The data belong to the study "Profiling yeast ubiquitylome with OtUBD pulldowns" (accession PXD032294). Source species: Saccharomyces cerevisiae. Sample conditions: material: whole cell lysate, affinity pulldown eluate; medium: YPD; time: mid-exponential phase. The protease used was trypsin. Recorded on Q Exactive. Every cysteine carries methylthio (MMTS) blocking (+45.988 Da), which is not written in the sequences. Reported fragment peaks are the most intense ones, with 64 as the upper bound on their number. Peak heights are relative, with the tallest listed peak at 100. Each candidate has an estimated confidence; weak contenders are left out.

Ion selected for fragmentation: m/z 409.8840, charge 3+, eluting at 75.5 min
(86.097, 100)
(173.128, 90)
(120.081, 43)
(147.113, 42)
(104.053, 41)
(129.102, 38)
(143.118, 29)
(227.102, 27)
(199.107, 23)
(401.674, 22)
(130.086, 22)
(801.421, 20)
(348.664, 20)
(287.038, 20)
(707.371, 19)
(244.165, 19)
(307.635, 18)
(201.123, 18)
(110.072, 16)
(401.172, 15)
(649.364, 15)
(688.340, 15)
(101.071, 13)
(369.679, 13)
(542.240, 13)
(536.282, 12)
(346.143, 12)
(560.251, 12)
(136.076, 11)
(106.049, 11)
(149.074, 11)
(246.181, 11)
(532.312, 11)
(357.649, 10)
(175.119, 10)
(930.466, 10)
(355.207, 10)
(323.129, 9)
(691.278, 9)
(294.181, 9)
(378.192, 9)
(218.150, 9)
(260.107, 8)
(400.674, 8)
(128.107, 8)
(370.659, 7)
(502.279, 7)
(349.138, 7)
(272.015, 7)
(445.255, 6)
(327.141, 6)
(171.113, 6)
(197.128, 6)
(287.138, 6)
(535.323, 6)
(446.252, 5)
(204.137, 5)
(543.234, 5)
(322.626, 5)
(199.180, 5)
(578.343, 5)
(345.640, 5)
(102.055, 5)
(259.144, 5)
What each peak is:
- 147.113: y1 +K
- 218.150: y2 +A
- 355.207: y3 +H
- 502.279: y4 +F
- 688.340: y6 +GE
- 801.421: y7 +L
- 930.466: y8 +E
- 201.123: b2 +TV
- 129.102: y1-H2O
- 130.086: y1-NH3
- 173.128: a2
- 86.097: Imm-L/I
- 102.055: Imm-E
- 110.072: Imm-H
- 120.081: Imm-F
Best hit: TVPELGEFHAK, very strong, 99%
PTMs: none
Calculated monoisotopic mass: 1226.6295 Da
Precursor error: +0.5 ppm
Bonds covered: 8 of 10
Source protein: Trehalose-phosphatase (TPS2, P31688)
Residues whose order the peaks leave open: T1-V2, G6-E7